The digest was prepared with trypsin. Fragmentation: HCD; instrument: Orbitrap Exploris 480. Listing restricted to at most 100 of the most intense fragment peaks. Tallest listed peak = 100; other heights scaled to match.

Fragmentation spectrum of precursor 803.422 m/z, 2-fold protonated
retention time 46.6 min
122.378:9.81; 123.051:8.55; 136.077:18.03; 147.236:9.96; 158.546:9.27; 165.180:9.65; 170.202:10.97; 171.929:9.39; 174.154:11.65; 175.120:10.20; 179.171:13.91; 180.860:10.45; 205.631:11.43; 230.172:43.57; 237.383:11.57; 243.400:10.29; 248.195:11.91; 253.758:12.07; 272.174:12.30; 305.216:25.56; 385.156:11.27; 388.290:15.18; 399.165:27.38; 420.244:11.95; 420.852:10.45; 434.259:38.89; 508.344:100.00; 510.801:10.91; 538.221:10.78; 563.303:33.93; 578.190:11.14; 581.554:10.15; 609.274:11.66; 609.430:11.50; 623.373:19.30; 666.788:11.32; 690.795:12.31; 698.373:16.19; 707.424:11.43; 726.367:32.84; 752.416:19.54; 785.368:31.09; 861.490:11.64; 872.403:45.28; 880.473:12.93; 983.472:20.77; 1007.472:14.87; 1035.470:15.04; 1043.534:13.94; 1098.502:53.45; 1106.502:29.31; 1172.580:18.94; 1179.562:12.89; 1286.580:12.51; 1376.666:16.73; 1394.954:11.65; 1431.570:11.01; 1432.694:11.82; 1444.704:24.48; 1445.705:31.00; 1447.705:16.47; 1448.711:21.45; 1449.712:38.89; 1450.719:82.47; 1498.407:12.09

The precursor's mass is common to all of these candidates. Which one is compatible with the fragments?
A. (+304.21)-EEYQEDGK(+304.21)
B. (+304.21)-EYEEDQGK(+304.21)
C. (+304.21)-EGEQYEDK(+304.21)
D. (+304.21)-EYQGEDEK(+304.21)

The answer is A.

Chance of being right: 0.99
Peak identities:
m/z 136.077: Imm-Y
m/z 305.216: cleaved tag
m/z 434.259: b1
m/z 508.344: y2
m/z 563.303: b2
m/z 623.373: y3
m/z 698.373: a3
m/z 726.367: b3
m/z 752.416: y4
m/z 880.473: y5
m/z 983.472: b5
m/z 1043.534: y6
m/z 1098.502: b6
m/z 1172.580: y7